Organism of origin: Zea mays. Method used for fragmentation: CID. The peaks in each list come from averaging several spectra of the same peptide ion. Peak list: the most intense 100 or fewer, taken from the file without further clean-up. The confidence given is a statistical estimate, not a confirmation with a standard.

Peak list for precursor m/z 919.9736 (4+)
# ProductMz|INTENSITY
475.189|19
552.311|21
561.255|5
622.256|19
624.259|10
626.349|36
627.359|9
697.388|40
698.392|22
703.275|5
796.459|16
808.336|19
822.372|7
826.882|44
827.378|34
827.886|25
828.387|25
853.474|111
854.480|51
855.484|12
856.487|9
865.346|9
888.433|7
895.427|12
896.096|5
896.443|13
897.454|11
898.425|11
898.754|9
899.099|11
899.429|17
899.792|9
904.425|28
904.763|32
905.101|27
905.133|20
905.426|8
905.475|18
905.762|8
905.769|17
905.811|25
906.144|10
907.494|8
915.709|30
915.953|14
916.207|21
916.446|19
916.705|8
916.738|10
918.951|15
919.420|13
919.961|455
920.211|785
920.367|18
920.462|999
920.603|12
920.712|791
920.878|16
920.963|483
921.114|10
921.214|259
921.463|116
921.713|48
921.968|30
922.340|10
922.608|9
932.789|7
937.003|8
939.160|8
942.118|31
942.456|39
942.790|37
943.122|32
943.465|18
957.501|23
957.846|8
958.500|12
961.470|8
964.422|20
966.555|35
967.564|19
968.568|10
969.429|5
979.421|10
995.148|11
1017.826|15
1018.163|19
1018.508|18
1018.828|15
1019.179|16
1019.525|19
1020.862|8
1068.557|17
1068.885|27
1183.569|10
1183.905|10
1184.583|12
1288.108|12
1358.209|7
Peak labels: 626.349 [y6]; 697.388 [y7]; 796.459 [y8]; 853.474 [y9]; 966.555 [y10]; 552.311 [y11(2+)]; 905.133 [y26(3+)]; 1019.179 [y29(3+)]; 1183.569 [y33(3+)]; 475.189 [b4]; 622.256 [b5]; 808.336 [b6]; 865.346 [b7]; 964.422 [b8]; 904.425 [b24(3+)]; 942.118 [b25(3+)]; 1017.826 [b28(3+)]; 915.709 [parent-NH3(4+)]; 919.961 [parent(4+)]; 627.359 [y6 isotope]; 698.392 [y7 isotope]; 854.480 [y9 isotope]; 855.484 [y9 2nd isotope]; 856.487 [y9 3rd isotope]; 904.763 [b24(3+) isotope]; 905.101 [b24(3+) 2nd isotope]; 905.426 [b24(3+) 3rd isotope]; 905.475 [y26(3+) isotope]; 905.811 [y26(3+) 2nd isotope]; 906.144 [y26(3+) 3rd isotope]; 915.953 [parent-NH3(4+) isotope]; 916.207 [parent-NH3(4+) 2nd isotope]; 916.446 [parent-NH3(4+) 3rd isotope]; 920.211 [parent(4+) isotope]; 920.462 [parent(4+) 2nd isotope]; 920.712 [parent(4+) 3rd isotope]; 942.456 [b25(3+) isotope]; 942.790 [b25(3+) 2nd isotope]; 943.122 [b25(3+) 3rd isotope]; 967.564 [y10 isotope]; 968.568 [y10 2nd isotope]; 1018.163 [b28(3+) isotope]; 1018.508 [b28(3+) 2nd isotope]; 1018.828 [b28(3+) 3rd isotope]; 1019.525 [y29(3+) isotope]; 1183.905 [y33(3+) isotope]
Top candidate: KAC[Carbamidomethyl]DFWGVPC[Carbamidomethyl]TDVLRPTVEAIASHIGVAPSGIPR - 90%
PTMs: carbamidomethylation on C3 and carbamidomethylation on C10 | Formula: C163H258N46O47S2 | Intensity explained: 72% | Protein match: Pyruvate, phosphate dikinase regulatory protein, chloroplastic (PDRP1, Q195N6) | Position in protein: 216-249 | Order not fixed by the main ion series: A2-D4, P9-S23, P29-R34